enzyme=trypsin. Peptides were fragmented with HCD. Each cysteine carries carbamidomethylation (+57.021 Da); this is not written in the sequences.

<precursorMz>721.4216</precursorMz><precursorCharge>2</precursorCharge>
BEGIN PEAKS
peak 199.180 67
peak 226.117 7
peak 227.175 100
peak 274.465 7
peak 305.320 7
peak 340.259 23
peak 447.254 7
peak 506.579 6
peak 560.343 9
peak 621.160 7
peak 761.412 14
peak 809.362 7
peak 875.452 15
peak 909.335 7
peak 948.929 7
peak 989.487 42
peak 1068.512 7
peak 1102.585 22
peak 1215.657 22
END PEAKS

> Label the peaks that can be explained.
199.180 a2
227.175 b2
340.259 b3
447.254 y4
560.343 y5
761.412 y7
875.452 y8
989.487 y9
1102.585 y10
1215.657 y11

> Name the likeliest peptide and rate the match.
ILLLNNSNLNSVK
Certainty: 0.99
Runners-up: none

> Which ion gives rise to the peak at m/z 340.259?
The peak at m/z 340.259 belongs to b3, i.e. the first 3 residues (ILL), charge 1+.